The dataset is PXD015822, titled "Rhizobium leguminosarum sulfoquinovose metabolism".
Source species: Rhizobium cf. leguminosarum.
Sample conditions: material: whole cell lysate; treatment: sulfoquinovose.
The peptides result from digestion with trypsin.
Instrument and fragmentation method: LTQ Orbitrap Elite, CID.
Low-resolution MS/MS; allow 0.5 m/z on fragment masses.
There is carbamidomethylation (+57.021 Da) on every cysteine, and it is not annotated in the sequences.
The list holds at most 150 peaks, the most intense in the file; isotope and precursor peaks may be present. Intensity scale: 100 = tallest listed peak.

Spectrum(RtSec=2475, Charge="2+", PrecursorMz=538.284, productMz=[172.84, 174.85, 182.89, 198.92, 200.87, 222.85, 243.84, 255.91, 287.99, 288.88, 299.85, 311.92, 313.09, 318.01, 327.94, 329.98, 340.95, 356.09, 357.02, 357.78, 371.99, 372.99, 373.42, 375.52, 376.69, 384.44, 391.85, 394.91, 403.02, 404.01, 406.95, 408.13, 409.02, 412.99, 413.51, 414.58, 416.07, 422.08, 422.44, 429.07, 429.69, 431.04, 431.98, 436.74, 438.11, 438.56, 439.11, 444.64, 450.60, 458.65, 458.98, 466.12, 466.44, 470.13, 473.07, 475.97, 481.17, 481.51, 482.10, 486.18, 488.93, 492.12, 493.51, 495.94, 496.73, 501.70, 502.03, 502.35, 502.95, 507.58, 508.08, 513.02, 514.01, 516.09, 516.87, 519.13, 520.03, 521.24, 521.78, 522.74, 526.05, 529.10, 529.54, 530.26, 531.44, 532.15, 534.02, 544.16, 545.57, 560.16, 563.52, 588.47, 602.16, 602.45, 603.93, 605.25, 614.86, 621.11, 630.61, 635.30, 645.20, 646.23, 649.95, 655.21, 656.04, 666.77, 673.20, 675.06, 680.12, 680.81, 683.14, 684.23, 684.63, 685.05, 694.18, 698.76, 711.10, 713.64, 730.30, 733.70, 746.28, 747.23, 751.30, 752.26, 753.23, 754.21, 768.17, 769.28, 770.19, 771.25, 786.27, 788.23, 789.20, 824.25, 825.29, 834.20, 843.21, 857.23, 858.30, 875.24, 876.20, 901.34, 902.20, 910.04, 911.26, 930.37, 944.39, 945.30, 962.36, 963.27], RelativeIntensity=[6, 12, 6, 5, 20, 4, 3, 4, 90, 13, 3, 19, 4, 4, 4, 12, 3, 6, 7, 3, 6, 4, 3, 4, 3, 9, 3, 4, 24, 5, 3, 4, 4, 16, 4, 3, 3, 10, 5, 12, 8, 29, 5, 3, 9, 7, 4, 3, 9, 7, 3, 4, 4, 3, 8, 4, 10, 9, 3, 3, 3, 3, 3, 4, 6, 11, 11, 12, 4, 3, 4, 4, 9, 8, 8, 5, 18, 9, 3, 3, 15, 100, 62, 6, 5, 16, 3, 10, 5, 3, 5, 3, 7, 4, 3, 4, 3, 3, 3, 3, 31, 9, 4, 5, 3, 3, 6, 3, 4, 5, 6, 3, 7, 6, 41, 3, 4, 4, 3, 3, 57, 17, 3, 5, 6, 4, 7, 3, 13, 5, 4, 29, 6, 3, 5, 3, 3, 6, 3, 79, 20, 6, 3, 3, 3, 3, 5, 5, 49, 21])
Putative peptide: LSETLEDIR
Assignment confidence: 50%
Lower-ranked matches: ISETLEDIR 50%
The sequence fits with Ile and with Leu.
Neutral mass: 1074.553 Da
Interpreted peaks (best match): 174.85 [y1] | 200.87 [b2] | 287.99 [y2] | 311.92 [b3-H2O] | 329.98 [b3] | 403.02 [y3] | 404.01 [y3 iso1] | 412.99 [b4-H2O] | 431.04 [b4] | 431.98 [b4 iso1] | 438.11 [y7^2+] | 481.51 [y8^2+] | 526.05 [b5-H2O] | 529.10 [p-H2O^2+] | 532.15 [y4] | 544.16 [b5] | 645.20 [y5] | 646.23 [y5 iso1] | 655.21 [b6-H2O] | 656.04 [b6-H2O iso1] | 673.20 [b6] | 746.28 [y6] | 747.23 [y6 iso1] | 770.19 [b7-H2O] | 771.25 [b7-H2O iso1] | 788.23 [b7] | 789.20 [b7 iso1] | 857.23 [y7-H2O] | 875.24 [y7] | 876.20 [y7 iso1] | 901.34 [b8] | 902.20 [b8 iso1] | 962.36 [y8] | 963.27 [y8 iso1]